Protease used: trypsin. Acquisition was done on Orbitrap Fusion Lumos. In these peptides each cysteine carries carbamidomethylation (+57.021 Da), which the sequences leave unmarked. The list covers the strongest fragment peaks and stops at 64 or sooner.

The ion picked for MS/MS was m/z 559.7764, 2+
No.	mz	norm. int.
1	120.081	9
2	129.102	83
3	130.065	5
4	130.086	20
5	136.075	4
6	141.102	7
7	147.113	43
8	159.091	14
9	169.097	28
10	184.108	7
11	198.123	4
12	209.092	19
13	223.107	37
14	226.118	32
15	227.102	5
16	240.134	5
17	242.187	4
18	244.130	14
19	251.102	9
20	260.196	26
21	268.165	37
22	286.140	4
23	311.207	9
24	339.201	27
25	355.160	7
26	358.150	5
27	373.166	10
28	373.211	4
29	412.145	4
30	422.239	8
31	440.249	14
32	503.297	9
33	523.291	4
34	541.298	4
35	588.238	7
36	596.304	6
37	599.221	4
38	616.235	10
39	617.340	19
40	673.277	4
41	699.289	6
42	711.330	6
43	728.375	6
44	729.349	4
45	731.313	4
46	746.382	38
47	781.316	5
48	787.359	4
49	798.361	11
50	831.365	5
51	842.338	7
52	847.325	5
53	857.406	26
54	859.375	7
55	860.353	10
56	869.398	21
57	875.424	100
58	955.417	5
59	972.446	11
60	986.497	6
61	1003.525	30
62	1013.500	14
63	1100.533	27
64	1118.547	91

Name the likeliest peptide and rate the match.
1) DKEENGWLK	99%

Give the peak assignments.
* 147.113 = y1
* 260.196 = y2
* 503.297 = y4
* 617.340 = y5
* 746.382 = y6
* 875.424 = y7
* 1003.525 = y8
* 244.130 = b2
* 673.277 = b6
* 972.446 = b8
* 129.102 = y1-H2O
* 130.086 = y1-NH3
* 242.187 = y2-H2O
* 728.375 = y6-H2O
* 729.349 = y6-NH3
* 986.497 = y8-NH3
* 226.118 = b2-H2O
* 227.102 = b2-NH3
* 355.160 = b3-H2O
* 842.338 = b7-NH3
* 955.417 = b8-NH3
* 1118.547 = p
* 358.150 = int. NGW
* 159.091 = immonium W